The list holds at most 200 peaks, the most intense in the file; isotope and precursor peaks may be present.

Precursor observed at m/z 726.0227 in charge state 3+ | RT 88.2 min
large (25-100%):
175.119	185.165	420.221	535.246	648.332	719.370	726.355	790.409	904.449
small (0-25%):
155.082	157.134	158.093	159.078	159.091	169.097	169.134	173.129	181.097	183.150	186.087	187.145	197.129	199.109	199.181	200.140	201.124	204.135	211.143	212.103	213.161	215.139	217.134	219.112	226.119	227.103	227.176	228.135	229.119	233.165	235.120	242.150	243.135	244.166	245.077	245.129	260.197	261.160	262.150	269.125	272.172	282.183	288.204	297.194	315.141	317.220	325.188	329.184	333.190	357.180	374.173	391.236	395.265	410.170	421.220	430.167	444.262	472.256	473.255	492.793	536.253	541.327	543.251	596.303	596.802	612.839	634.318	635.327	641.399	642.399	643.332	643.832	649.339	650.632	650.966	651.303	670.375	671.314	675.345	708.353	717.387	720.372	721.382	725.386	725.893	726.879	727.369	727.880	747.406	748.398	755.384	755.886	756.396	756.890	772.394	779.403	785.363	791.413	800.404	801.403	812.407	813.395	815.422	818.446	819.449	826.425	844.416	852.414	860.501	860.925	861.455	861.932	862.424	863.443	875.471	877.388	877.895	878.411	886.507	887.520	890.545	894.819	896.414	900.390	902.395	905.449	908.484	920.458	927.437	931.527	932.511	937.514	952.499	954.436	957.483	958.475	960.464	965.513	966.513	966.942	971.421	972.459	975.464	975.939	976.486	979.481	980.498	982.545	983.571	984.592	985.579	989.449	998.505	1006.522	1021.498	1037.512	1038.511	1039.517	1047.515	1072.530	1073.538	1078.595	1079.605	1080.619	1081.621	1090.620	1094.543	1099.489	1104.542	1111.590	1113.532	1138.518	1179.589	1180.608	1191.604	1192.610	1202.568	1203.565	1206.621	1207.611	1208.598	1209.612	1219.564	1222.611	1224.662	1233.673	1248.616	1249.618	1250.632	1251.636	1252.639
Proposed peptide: VISLQEC[Propionamide]LDEANAALDSASR [firm, 99%]
Mods: propionamide on C7 | Theoretical neutral mass: 2175.0478 Da | Precursor mass error: -0.7 ppm | Explained intensity: 25% | Bond coverage: 15 of 19 | Protein match: Thyroid receptor-interacting protein 11 (TRIP11, Q15643) | Protein's organism: Homo sapiens
Peak assignments: y7 = 719.37, y6 = 648.33, y5 = 535.25, a2 = 185.17, y4 = 420.22, y9 = 904.45, y1 = 175.12, y8 = 790.41, y7 M+1 = 720.37, b2 = 213.16, y9 M+1 = 905.45, y6 M+1 = 649.34, y8 M+1 = 791.41, y10-H2O = 957.48, y5 M+1 = 536.25, b5 = 541.33, b9 = 1072.53, b9 M+1 = 1073.54, internal SLQ = 329.18, b3-H2O = 282.18, y2-NH3 = 245.13, y12 = 1219.56, y1-NH3 = 158.09, y3 = 333.19, b7 = 844.42, b7-H2O = 826.43, y11 = 1104.54, b6 = 670.38, y8-H2O = 772.39, y2 = 262.15, b4-H2O = 395.27, y4 M+1 = 421.22

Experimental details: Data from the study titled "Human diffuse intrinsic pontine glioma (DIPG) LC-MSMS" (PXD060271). Sample from Homo sapiens. The study examines how H3.3K27M oncohistones drive CREB5/ID1 expression to sustain stem-like states in diffuse intrinsic pontine glioma (DIPG) cells, and how CREB5 works with the chromatin remodeler BRG1. This dataset is an anti-Flag immunoprecipitation mass spectrometry experiment in DIPG cells, comparing a Flag-tagged bait with an empty vector control. Protease used: trypsin. Acquisition: HCD on Q Exactive HF.